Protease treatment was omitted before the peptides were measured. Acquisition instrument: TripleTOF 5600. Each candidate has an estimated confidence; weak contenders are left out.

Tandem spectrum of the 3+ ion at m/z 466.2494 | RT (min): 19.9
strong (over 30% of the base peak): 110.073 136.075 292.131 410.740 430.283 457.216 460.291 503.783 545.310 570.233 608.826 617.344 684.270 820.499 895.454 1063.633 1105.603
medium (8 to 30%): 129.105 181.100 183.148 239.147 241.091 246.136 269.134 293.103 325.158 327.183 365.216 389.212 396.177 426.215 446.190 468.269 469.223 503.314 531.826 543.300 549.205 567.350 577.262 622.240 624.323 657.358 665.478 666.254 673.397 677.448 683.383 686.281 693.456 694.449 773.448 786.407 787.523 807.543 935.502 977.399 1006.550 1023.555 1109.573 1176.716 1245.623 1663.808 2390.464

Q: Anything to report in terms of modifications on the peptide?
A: Nope.

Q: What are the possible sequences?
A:
1) YQVADFKDALAR [very high]

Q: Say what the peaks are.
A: 430.283 -> y4+, 545.310 -> y5+, 673.397 -> y6+, 820.499 -> y7+, 410.740 -> y7++, 935.502 -> y8+, 468.269 -> y8++, 1006.550 -> y9+, 503.783 -> y9++, 1105.603 -> y10+, 617.344 -> y11++, 292.131 -> b2+, 577.262 -> b5+, 608.826 -> y11-NH3++, 136.075 -> imm. Y